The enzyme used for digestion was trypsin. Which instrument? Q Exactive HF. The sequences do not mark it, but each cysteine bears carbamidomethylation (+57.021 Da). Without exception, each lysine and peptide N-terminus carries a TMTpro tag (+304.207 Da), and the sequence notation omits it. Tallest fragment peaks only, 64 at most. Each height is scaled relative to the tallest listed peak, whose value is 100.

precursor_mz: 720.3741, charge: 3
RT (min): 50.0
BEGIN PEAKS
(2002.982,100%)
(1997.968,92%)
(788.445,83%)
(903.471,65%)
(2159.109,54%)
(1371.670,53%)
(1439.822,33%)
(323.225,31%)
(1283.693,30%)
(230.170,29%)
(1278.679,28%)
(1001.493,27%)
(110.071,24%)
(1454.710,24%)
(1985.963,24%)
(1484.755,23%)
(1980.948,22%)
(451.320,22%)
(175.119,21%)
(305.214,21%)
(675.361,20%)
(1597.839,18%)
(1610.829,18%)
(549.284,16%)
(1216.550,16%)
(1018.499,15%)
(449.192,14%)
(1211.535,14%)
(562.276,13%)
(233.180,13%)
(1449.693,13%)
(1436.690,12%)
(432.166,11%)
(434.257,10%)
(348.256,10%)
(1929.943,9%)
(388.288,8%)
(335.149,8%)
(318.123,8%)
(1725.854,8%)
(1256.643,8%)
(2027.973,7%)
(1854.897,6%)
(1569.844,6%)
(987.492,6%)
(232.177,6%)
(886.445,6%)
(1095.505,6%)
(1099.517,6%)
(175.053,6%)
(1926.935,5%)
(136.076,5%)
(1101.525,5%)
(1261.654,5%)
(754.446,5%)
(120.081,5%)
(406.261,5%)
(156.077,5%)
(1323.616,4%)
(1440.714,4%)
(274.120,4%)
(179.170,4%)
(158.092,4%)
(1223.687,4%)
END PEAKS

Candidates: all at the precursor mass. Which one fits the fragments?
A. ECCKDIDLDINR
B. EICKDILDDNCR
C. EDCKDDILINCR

Option C, EDCKDDILINCR.

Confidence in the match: 99%
Assigned peaks: 788.45 -> y6, 903.47 -> y7, 2159.11 -> precursor, 1371.67 -> b6, 1484.76 -> b7, 175.12 -> y1, 305.21 -> whole tag, 675.36 -> y5, 1597.84 -> b8, 1610.83 -> y10, 549.28 -> b2, 1018.50 -> y8, 449.19 -> y3, 562.28 -> y4, 432.17 -> y3-17, 434.26 -> b1, 335.15 -> y2, 318.12 -> y2-17, 1725.85 -> y11, 1256.64 -> b5, 1569.84 -> a8, 886.45 -> y7-17, 406.26 -> a1, 158.09 -> y1-17